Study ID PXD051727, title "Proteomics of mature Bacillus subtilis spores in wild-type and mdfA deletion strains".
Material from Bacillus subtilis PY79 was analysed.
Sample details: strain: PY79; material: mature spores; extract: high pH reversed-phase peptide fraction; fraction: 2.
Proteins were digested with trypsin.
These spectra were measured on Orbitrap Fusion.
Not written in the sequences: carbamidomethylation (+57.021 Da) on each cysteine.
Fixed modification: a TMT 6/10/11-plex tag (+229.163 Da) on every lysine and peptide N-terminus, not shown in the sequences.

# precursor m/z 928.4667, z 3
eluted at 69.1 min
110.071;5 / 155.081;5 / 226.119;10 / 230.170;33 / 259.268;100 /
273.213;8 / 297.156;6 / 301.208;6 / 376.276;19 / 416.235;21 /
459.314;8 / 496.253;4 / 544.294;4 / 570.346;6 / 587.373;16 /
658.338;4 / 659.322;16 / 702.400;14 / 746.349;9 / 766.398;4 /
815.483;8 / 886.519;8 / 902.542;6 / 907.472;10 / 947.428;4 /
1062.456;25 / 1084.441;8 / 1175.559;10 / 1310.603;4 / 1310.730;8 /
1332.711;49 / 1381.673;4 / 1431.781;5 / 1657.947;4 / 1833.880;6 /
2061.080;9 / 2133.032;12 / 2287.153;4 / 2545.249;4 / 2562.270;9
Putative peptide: ANQNSSNDLLVPGAAQAIDQM(ox)K, carrying an aluminium ion in place of three protons (+23.958 Da) at an undetermined site - low
Neutral mass: 2782.378 Da
Labelled peaks:
110.071;5 none / 155.081;5 none / 226.119;10 none / 230.170;33 intact tag / 259.268;100 none /
273.213;8 a1 / 297.156;6 none / 301.208;6 b1 / 376.276;19 y1 / 416.235;21 none /
459.314;8 y2-CH4SO / 496.253;4 none / 544.294;4 none / 570.346;6 none / 587.373;16 y3-CH4SO /
658.338;4 none / 659.322;16 none / 702.400;14 y4-CH4SO / 746.349;9 none / 766.398;4 y4 /
815.483;8 y5-CH4SO / 886.519;8 y6-CH4SO / 902.542;6 none / 907.472;10 none / 947.428;4 none /
1062.456;25 none / 1084.441;8 b8 / 1175.559;10 none / 1310.603;4 b10 / 1310.730;8 y11-CH4SO /
1332.711;49 none / 1381.673;4 none / 1431.781;5 none / 1657.947;4 none / 1833.880;6 b16 /
2061.080;9 none / 2133.032;12 b19 / 2287.153;4 none / 2545.249;4 none / 2562.270;9 none